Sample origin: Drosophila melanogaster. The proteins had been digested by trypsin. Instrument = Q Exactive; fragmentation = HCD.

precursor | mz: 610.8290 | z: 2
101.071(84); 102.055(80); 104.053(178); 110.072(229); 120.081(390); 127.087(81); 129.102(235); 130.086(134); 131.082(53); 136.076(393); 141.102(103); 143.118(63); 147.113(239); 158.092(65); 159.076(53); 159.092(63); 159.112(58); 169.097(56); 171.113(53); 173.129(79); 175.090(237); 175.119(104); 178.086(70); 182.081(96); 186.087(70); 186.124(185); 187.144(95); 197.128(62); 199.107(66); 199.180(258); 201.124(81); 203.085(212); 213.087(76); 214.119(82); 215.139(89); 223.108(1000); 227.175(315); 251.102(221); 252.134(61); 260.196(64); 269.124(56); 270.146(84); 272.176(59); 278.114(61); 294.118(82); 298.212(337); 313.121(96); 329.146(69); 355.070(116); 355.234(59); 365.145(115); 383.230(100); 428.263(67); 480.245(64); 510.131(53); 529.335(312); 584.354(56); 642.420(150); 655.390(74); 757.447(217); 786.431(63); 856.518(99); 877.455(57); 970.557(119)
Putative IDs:
1. SYNVDLPTAIK (99%)
Theoretical neutral mass: 1219.6449 Da | Precursor error: -1.2 ppm | Backbone bonds with an ion: 7 of 10 | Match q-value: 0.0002 | Order not fixed by the main ion series: S1-Y2, P7-A9
Marked peaks: y1-H2O = 129.102, y1-NH3 = 130.086, imm. Y = 136.076, y1 = 147.113, a2 = 223.108, b2 = 251.102, int(PTA-H2O) = 252.134, y2 = 260.196, int(PTA) = 270.146, int(NVD) = 329.146, b3 = 365.145, int(LPTA) = 383.230, y5 = 529.335, y6 = 642.420, y7 = 757.447, y8 = 856.518, y9 = 970.557